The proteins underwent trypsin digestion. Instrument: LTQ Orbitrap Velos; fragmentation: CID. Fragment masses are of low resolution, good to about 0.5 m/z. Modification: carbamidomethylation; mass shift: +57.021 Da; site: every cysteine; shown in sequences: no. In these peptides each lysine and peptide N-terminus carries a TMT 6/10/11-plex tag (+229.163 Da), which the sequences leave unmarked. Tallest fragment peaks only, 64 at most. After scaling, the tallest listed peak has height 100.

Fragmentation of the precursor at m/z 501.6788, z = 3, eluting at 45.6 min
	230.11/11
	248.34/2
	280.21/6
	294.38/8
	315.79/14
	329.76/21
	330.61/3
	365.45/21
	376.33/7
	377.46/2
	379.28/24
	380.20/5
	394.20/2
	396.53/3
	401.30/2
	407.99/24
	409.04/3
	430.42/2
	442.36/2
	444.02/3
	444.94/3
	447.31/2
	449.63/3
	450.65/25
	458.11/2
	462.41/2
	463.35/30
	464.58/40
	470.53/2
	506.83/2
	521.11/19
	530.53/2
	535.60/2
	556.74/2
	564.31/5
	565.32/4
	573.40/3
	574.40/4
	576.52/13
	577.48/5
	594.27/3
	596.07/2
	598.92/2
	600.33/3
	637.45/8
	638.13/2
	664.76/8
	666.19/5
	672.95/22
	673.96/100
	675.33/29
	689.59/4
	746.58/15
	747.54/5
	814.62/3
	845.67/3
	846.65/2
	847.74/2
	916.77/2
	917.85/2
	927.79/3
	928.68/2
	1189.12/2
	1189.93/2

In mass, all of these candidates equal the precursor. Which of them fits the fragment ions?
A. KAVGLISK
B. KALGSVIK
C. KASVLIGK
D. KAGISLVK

A. The b and y ion matches total 16 for A, 8 for B, 9 for C and 8 for D.

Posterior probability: 99%
Identified fragments: y1 376.33 | y2 463.35 | y3 576.52 | y4 689.59 | y5 746.58 | y6 845.67 | y7 916.77 | b1²⁺ 294.38 | b2²⁺ 329.76 | b3²⁺ 379.28 | b4 814.62 | b4²⁺ 407.99 | b5 927.79 | b5²⁺ 464.58 | b6²⁺ 521.11 | y1 iso1 377.46 | y3 iso1 577.48 | y5 iso1 747.54 | y6 iso1 846.65 | b5 iso1 928.68